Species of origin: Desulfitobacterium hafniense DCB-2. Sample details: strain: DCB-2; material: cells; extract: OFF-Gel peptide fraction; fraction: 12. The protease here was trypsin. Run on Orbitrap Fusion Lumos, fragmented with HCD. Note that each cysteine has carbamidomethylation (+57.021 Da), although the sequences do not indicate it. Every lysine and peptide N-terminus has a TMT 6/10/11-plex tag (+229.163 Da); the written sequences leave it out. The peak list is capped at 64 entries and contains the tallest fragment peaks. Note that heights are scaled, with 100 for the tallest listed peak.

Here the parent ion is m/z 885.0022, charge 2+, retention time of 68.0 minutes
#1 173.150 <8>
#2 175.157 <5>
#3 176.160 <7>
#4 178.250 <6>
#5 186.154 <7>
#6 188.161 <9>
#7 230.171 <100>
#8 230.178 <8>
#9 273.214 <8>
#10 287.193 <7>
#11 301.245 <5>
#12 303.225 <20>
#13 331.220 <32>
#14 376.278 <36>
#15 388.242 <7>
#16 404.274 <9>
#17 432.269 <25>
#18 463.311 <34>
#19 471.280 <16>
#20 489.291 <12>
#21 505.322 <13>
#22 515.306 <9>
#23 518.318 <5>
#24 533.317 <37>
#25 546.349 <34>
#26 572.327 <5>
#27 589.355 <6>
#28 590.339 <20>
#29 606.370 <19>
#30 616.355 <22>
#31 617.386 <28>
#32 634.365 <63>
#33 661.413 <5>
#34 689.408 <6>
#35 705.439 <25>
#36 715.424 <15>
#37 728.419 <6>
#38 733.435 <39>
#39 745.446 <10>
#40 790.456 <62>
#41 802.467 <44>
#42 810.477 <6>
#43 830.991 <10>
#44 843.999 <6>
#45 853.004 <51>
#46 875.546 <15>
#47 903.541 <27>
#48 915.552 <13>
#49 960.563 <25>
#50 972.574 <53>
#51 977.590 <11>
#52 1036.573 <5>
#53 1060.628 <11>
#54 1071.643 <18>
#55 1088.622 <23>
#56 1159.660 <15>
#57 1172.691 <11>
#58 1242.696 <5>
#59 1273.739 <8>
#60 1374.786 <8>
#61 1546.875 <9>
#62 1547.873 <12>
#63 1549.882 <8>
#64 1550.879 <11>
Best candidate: TTTTVGLGQAM(ox)SK
Chance of being right: 0.99
Next best: none close
Chemical formula: C69[13C]8H135N17[15N]2O25S
Monoisotopic mass: 1767.9806 Da
Explained intensity: 81%
Bonds covered: 12 of 12
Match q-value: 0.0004
Protein match: Formate--tetrahydrofolate ligase 1 (fhs1, Q251P8)
Protein positions: 72-84
Residues the ladder does not order: none
Labelled peaks: intact tag at 230.171; a_1+ at 303.225; b_1+ at 331.220; y_1+ at 376.278; a_2+ at 404.274; b_2+ at 432.269; y_2+ at 463.311; a_3+ at 505.322; b_3-H2O+ at 515.306; b_3+ at 533.317; y_3-CH4SO+ at 546.349; a_4+ at 606.370; b_4-H2O+ at 616.355; y_4-CH4SO+ at 617.386; b_4+ at 634.365; a_5+ at 705.439; b_5-H2O+ at 715.424; b_5+ at 733.435; y_5-CH4SO+ at 745.446; b_6+ at 790.456; y_6-CH4SO+ at 802.467; p-CH4SO++ at 853.004; a_7+ at 875.546; b_7+ at 903.541; y_7-CH4SO+ at 915.552; b_8+ at 960.563; y_8-CH4SO+ at 972.574; y_8+ at 1036.573; a_9+ at 1060.628; y_9-CH4SO+ at 1071.643; b_9+ at 1088.622; b_10+ at 1159.660; y_10-CH4SO+ at 1172.691; b_11-CH4SO+ at 1242.696; y_11-CH4SO+ at 1273.739; y_12-CH4SO+ at 1374.786